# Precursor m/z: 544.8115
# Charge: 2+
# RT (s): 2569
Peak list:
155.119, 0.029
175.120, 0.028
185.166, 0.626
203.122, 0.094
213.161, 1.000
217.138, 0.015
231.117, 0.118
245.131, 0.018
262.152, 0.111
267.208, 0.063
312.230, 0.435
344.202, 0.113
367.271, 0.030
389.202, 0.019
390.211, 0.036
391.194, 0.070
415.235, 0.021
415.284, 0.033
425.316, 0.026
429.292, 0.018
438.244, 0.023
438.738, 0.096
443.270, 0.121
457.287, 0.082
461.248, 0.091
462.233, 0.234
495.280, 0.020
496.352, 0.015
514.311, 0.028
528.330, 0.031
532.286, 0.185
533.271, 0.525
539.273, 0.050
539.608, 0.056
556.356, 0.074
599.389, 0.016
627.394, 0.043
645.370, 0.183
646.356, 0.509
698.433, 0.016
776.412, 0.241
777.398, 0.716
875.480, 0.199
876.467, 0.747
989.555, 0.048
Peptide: VLVMLAAQ[+0.9840]SR
ID confidence: 99%
Close rivals: none
PTMs: deamidation on Q8
Formula: C47H85N13O14S
Monoisotopic mass: 1087.6060 Da
Protein: FAST kinase domain-containing protein 4 (TBRG4, Q969Z0)
Protein positions: 261-270
Protein's organism: Homo sapiens
Residues the ladder does not order: none
Annotation: {"b_2": 213.161, "y_8": 876.467, "y_7": 777.398, "a_2": 185.166, "y_5": 533.271, "y_6": 646.356, "b_3": 312.230, "y_4": 462.233, "b_4": 443.270, "int(VM)": 231.117, "int(LVM)": 344.202, "y_2": 262.152, "y_8 2+": 438.738, "int(VM-CO)": 203.122, "int(LVML)": 457.287, "b_5": 556.356, "y_3": 391.194, "y_9": 989.555, "b_6": 627.394, "y_1": 175.120, "y_9 2+": 495.280, "y_7 2+": 389.202, "int(ML)": 245.131, "b_7": 698.433, "int(ML-CO)": 217.138}

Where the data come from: The sample material stems from Homo sapiens. The digesting enzyme was trypsin. The experiment used HCD for fragmentation.